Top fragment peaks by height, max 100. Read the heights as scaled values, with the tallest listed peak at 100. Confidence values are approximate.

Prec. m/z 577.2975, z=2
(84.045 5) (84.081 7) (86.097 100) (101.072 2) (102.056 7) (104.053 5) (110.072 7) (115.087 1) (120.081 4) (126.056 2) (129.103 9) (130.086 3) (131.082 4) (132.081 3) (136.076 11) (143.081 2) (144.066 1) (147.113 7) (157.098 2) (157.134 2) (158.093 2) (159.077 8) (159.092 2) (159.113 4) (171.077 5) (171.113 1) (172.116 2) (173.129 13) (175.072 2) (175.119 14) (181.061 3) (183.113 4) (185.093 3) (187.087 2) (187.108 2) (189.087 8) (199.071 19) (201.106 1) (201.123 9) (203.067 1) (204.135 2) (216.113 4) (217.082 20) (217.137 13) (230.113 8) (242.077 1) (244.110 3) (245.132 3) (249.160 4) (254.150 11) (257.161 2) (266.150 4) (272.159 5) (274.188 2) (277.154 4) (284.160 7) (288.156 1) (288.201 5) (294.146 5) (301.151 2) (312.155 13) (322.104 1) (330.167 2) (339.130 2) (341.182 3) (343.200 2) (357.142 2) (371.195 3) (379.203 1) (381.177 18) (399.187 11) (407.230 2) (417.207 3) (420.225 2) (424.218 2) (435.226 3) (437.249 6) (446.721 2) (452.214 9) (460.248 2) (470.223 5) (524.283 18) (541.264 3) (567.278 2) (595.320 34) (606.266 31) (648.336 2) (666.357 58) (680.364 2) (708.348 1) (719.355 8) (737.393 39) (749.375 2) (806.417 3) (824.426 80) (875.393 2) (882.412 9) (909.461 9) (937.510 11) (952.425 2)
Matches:
- ESISAAASYVR (almost certain)
Modified residues: none | Chemical formula: C49H80N14O18 | Monoisotopic mass: 1152.5775 Da | Error: +2.6 ppm | Intensity explained: 67% | Bonds covered: 9 of 10
Ions assigned: [(86.097, "imm L/I"), (824.426, "y8"), (666.357, "y6"), (737.393, "y7"), (595.320, "y5"), (217.082, "b2"), (199.071, "b2-H2O"), (524.283, "y4"), (175.119, "y1"), (312.155, "b3-H2O"), (173.129, "SI-CO internal"), (399.187, "b4-H2O"), (136.076, "imm Y"), (254.150, "ISA-H2O internal"), (937.510, "y9"), (201.123, "SI internal"), (189.087, "a2"), (159.077, "SA internal"), (230.113, "SAA internal"), (102.056, "a1"), (437.249, "y3"), (84.045, "imm E-H2O"), (272.159, "ISA internal"), (470.223, "b5-H2O"), (183.113, "SI-H2O internal"), (131.082, "SA-CO internal"), (806.417, "y8-H2O"), (541.264, "b6-H2O"), (274.188, "y2"), (420.225, "y3-NH3"), (257.161, "y2-NH3"), (301.151, "SAAA internal"), (343.200, "ISAA internal"), (330.167, "b3"), (158.093, "y1-NH3"), (143.081, "AA internal"), (115.087, "AA-CO internal"), (288.156, "SIS internal")]

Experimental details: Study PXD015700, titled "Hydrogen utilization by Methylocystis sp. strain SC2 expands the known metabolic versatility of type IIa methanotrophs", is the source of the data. organism=Methylocystis hydrogenophila. Sample details: strain: SC2; material: cells. Peptides were generated by digestion with trypsin. Mass spectrometer used: Q Exactive.